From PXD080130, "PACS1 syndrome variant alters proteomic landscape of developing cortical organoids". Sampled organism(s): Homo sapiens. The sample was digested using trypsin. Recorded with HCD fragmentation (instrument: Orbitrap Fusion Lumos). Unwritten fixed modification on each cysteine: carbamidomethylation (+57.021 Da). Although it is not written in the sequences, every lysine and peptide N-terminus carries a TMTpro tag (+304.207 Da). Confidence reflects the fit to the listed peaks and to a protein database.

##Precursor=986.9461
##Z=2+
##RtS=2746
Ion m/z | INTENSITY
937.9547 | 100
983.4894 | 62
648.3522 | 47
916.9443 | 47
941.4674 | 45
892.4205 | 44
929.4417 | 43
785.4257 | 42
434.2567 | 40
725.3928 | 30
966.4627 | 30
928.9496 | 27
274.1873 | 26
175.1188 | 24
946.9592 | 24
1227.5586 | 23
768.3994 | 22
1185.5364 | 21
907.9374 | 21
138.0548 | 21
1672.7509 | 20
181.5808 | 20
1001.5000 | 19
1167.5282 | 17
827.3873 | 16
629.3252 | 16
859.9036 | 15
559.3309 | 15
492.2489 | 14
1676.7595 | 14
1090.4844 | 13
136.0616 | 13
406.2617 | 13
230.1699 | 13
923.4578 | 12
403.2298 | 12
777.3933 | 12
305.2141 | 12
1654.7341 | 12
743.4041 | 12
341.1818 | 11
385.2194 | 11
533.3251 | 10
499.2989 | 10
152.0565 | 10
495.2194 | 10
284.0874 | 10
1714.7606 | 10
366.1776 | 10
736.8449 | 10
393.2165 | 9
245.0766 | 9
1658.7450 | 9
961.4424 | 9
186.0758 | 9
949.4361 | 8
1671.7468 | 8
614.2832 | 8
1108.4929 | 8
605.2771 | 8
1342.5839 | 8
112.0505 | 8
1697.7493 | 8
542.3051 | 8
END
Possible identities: {"EVDEDS[Phospho]EPEREVR": "99%"}
Theoretical neutral mass: 1971.8747 Da | Precursor mass error: +1.5 ppm | Explained intensity: 48% | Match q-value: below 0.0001 | From protein: Ubiquitin carboxyl-terminal hydrolase 39 (USP39, Q53GS9) | Residues: 77-89 | Organism: Homo sapiens | Precursor neutral mass: 1971.878 Da
Peak assignments: [(175.1188, "y1"), (274.1873, "y2"), (403.2298, "y3"), (559.3309, "y4"), (785.4257, "y6"), (393.2165, "y6^2"), (434.2567, "b1"), (533.3251, "b2"), (648.3522, "b3"), (777.3933, "b4"), (892.4205, "b5"), (385.2194, "y3-H2O"), (542.3051, "y4-NH3"), (768.3994, "y6-NH3"), (983.4894, "y8-H3PO4"), (492.2489, "y8-H3PO4^2"), (1227.5586, "y10-H3PO4"), (614.2832, "y10-H3PO4^2"), (1342.5839, "y11-H3PO4"), (961.4424, "b6-H3PO4"), (1090.4844, "b7-H3PO4"), (736.8449, "b10-H3PO4^2"), (406.2617, "a1"), (937.9547, "precursor-H3PO4^2"), (245.0766, "int. DE"), (305.2141, "cleaved tag")]